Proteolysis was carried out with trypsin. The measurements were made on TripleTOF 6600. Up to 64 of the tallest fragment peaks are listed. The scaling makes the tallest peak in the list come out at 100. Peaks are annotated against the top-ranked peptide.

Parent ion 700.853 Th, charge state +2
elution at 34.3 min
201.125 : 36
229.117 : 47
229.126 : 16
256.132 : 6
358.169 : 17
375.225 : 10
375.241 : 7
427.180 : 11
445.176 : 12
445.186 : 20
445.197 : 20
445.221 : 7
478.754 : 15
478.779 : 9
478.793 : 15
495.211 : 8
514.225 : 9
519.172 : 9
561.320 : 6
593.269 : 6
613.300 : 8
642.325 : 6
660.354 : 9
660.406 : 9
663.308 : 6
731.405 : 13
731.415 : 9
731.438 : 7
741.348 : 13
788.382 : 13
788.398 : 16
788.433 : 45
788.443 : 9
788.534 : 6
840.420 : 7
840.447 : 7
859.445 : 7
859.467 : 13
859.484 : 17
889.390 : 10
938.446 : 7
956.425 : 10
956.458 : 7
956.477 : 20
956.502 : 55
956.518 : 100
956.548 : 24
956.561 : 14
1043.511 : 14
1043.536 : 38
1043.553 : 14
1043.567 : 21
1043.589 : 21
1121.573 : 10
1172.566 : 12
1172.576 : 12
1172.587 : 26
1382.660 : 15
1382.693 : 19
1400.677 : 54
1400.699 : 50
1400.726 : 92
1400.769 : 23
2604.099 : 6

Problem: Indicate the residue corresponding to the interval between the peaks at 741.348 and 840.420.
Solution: The match is valine (V): gap 99.072, residue mass 99.068.

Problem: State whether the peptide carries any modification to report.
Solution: The answer is no.

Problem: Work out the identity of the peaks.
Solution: 375.24: y3; 731.41: y7; 788.43: y8; 859.47: y9; 956.52: y10; 478.75: y10++; 1043.55: y11; 1172.59: y12; 229.12: b2; 445.20: b4; 741.35: b8; 840.42: b9; 642.33: y13-H2O++; 427.18: b4-H2O; 201.13: a2; 1400.70: p; 256.13: internal SPA

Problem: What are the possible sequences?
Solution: VEESPAGAVDATVR - 0.99

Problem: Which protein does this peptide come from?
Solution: Embryonic protein DC-8 (LOC107908729, A0A1U8JT74), residues 529 to 542.

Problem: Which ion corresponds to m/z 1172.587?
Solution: The ion y12 accounts for m/z 1172.587: the last 12 residues (ESPAGAVDATVR), charge 1+.

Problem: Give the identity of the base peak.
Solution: What appears at m/z 956.518 is y10, namely the last 10 residues (PAGAVDATVR), charge 1+.

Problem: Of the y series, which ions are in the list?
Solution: y3, y7, y8, y9, y10, y11 and y12.